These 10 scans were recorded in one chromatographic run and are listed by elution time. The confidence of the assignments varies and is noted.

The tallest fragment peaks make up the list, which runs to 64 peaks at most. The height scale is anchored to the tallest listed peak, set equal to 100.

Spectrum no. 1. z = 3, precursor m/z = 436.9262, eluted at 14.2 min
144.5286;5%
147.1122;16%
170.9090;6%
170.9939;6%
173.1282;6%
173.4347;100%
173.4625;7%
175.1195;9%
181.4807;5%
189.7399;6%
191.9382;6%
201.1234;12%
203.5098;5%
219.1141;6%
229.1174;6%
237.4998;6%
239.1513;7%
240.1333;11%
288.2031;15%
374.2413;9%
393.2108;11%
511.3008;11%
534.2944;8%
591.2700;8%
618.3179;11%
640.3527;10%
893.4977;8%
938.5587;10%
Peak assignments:
147.1122: y1
374.2413: y3
511.3008: y4
534.2944: y9++
640.3527: y5
938.5587: y8
Peptide call: IKEVAKEHNIK
Certainty: confident, 99%
Next best: none
Molecular formula: C58H101N17O17
Mass error: +0.5 ppm
Explained intensity: 20%
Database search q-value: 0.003
Taxon: Clostridioides difficile
Order not fixed by the main ion series: I1-K2, V4-K6, N9-I10

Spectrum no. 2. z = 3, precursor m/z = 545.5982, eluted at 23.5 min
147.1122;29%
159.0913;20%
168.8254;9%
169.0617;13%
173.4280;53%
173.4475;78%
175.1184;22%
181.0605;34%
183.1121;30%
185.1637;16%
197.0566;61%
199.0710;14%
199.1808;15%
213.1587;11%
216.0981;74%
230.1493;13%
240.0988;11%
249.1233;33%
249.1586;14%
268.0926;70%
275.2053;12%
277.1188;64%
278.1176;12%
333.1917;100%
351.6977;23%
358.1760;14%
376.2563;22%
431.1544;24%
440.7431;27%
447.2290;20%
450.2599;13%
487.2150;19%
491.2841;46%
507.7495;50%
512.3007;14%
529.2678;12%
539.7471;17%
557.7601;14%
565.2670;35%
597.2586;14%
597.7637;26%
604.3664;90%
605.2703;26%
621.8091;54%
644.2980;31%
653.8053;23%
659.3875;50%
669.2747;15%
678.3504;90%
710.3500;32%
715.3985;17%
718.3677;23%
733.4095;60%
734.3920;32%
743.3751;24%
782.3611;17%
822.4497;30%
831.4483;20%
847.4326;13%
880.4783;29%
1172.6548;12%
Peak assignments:
175.1184: y1
199.0710: b2-NH3
216.0981: b2
351.6977: y5++
507.7495: y8-CH4SO++
539.7471: y8++
565.2670: y9-CH4SO++
597.2586: y9++
621.8091: y10-CH4SO++
653.8053: y10++
678.3504: y11-CH4SO++
710.3500: y11++
Peptide call: SQLLDNM[+15.9949]DLERER
Certainty: probable, 90%
Next best: none
Molecular formula: C65H111N21O26S
Mass error: -0.1 ppm
Explained intensity: 24%
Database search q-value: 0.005
Taxon: Clostridioides difficile
Order not fixed by the main ion series: S1-Q2, N6-D8, L9-E12

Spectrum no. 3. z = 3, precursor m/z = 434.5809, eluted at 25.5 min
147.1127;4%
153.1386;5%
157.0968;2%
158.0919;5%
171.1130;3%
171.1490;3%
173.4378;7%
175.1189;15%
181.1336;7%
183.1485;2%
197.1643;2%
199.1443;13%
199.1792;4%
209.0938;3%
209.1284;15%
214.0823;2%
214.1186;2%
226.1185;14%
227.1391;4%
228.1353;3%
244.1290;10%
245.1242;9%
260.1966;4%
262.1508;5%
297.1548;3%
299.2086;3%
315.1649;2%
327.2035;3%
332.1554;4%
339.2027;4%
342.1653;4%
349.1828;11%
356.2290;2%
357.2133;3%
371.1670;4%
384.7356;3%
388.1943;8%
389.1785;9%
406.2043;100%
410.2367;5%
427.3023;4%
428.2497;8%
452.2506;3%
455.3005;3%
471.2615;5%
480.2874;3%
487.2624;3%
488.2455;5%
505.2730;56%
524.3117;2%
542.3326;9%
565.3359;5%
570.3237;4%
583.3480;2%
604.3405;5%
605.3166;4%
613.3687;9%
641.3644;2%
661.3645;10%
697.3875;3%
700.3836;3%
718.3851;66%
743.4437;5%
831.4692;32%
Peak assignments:
147.1127: y1
199.1792: a2
260.1966: y2
605.3166: y5
700.3836: y6-H2O
718.3851: y6
Peptide call: ILNDKLTDELK
Certainty: likely, 80%
Next best: VDLKQLEESIK (unlikely, 5%)
More than one sequence is compatible with the scan.

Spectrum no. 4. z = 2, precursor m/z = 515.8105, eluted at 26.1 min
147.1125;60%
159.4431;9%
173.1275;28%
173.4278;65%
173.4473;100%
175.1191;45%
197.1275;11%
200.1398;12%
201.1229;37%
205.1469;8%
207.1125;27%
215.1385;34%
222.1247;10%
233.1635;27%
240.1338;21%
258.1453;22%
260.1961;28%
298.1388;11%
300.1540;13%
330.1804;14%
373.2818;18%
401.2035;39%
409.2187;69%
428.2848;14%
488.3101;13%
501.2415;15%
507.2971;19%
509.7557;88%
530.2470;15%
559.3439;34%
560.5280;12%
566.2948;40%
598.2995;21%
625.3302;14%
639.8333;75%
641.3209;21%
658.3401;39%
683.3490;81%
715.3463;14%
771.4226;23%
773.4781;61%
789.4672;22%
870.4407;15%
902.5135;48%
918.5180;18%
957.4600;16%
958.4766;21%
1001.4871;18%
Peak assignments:
147.1125: y1
240.1338: b2-H2O
258.1453: b2
260.1961: y2
300.1540: internal-IAD
373.2818: y3
401.2035: internal-TIAD
488.3101: y4
507.2971: p-NH3++
559.3439: y5
641.3209: b6-NH3
658.3401: b6
771.4226: b7
773.4781: y7
902.5135: y8
Peptide call: KETIADIIK
Certainty: confident, 99%
Next best: none
Molecular formula: C46H83N11O15
Mass error: -0.5 ppm
Explained intensity: 31%
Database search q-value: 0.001
Taxon: Clostridioides difficile
Order not fixed by the main ion series: T3-I4

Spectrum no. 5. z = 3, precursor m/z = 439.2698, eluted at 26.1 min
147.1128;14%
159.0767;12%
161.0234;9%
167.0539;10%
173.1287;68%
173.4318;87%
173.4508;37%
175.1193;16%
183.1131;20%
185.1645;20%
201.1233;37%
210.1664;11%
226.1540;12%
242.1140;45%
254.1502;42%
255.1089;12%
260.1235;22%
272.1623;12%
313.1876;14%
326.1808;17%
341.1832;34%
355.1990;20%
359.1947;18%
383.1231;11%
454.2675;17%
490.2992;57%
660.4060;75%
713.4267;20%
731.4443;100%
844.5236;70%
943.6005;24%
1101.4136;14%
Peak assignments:
147.1128: y1
159.0767: internal-SA
173.1287: a2
183.1131: b2-H2O
201.1233: b2
242.1140: internal-SAT-H2O
254.1502: b3-H2O
260.1235: internal-SAT
272.1623: b3
355.1990: b4-H2O
359.1947: internal-SATV
454.2675: b5-H2O
490.2992: y5
660.4060: y7
713.4267: b8
731.4443: y8
844.5236: y9
943.6005: y10
Peptide call: LSATVIAGLGGTKK
Certainty: confident, 99%
Next best: none
Molecular formula: C58H106N16O18
Mass error: +0.4 ppm
Explained intensity: 69%
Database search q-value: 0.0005
Taxon: Clostridioides difficile
Order not fixed by the main ion series: L1-S2, G10-K13

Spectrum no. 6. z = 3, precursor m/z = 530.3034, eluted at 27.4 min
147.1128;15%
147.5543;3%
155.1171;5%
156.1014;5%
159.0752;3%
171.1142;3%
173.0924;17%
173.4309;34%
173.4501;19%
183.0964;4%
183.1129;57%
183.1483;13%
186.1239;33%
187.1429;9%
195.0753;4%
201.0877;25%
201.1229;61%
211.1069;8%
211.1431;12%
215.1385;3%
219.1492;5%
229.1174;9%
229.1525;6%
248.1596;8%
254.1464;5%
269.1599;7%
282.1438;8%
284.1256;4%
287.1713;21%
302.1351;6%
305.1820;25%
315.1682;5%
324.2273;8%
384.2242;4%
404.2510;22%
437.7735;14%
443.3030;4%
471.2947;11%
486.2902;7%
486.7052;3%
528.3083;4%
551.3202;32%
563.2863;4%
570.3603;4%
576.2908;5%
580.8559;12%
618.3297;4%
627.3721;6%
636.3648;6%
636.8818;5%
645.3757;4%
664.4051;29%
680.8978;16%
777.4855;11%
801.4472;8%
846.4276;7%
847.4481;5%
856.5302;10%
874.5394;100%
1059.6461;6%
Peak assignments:
147.1128: y1
159.0752: internal-TG
171.1142: internal-VA
173.0924: internal-AE-CO
183.1483: internal-PI-CO
186.1239: internal-GK
201.0877: internal-AE
201.1229: a2
211.1069: b2-H2O
211.1431: internal-PI
229.1174: b2
248.1596: y2
282.1438: b3-H2O
284.1256: internal-AET-H2O
287.1713: y3-H2O
302.1351: internal-AET
305.1820: y3
324.2273: internal-PIL
384.2242: internal-TGKP
404.2510: y4
437.7735: y8++
471.2947: internal-PILF
551.3202: y5
580.8559: y11++
636.3648: y12-H2O++
645.3757: y12++
664.4051: y6
680.8978: y13++
777.4855: y7
856.5302: y8-H2O
874.5394: y8
1059.6461: y10
Peptide call: EVAETGKPILFVGTK
Certainty: confident, 99%
Next best: none
Molecular formula: C73H121N17O22
Mass error: +0.7 ppm
Explained intensity: 70%
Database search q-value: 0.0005
Taxon: Clostridioides difficile
Order not fixed by the main ion series: E1-V2, G6-K7

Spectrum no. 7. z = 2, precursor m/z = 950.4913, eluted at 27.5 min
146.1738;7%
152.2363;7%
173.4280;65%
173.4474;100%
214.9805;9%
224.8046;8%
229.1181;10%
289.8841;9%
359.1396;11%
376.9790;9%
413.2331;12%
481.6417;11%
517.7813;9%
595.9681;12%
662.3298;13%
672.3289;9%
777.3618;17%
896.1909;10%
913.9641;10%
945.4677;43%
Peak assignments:
662.3298: y6
777.3618: y7
945.4677: y9
Peptide call: AIPNM[+15.9949]TVLVPADGVETEK
Certainty: possible, 60%
Next best: other (possible, 40%)

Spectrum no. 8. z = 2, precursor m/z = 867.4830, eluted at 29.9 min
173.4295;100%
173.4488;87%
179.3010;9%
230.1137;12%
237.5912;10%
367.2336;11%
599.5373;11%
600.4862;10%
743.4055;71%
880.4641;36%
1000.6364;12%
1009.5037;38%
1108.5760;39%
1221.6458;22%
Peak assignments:
230.1137: internal-TQ
367.2336: b4-H2O
743.4055: y7
880.4641: y8
1009.5037: y9
1108.5760: y10
Peptide call: IGITQLVEHPALDATR
Certainty: probable, 90%
Next best: none
Molecular formula: C76H128N22O24
Mass error: +2.5 ppm
Explained intensity: 44%
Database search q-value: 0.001
Taxon: Clostridioides difficile
Order not fixed by the main ion series: I1-L6, P10-R16

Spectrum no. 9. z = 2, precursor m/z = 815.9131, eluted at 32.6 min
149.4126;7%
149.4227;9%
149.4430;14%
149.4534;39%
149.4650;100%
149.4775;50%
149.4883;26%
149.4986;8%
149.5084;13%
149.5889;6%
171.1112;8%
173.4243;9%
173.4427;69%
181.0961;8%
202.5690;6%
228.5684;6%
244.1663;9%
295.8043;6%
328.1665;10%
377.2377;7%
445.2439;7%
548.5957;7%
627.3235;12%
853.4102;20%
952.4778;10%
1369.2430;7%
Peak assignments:
244.1663: y2
627.3235: y5
853.4102: y7
952.4778: y8
Peptide call: FSPTFVVPEGYYPK
Certainty: probable, 90%
Next best: none
Molecular formula: C81H111N15O21
Mass error: +2.3 ppm
Explained intensity: 11%
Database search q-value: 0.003
Taxon: Clostridioides difficile
Order not fixed by the main ion series: F1-V6, P8-E9, G10-Y12, P13-K14

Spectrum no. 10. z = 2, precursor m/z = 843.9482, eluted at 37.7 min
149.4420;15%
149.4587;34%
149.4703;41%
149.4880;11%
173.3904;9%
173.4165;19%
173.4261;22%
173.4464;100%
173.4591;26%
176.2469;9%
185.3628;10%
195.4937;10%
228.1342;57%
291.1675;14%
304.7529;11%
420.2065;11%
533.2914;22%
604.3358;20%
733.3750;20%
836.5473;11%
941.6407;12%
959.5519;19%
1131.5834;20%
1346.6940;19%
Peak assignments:
228.1342: b3
291.1675: y3
420.2065: y4
533.2914: y5
604.3358: y6
733.3750: y7
959.5519: y9
1131.5834: y11
1346.6940: y13
Peptide call: GGLINTGDLIEALESGK
Certainty: confident, 99%
Next best: none
Molecular formula: C72H123N19O27
Mass error: -1.0 ppm
Explained intensity: 37%
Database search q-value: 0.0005
Taxon: Clostridioides difficile
Order not fixed by the main ion series: G1-L3, N5-T6, G7-D8, S15-K17

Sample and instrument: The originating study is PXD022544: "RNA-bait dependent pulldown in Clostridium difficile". The analysed material came from Clostridioides difficile 630. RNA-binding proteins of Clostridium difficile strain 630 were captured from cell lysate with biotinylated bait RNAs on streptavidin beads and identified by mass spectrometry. Recorded for this sample: strain: 630; material: cell lysate; extract: RNA-bait pull-down eluate (streptavidin beads). Peptides were generated by digestion with trypsin. The instrument in this experiment was Orbitrap Fusion; ions were fragmented by HCD.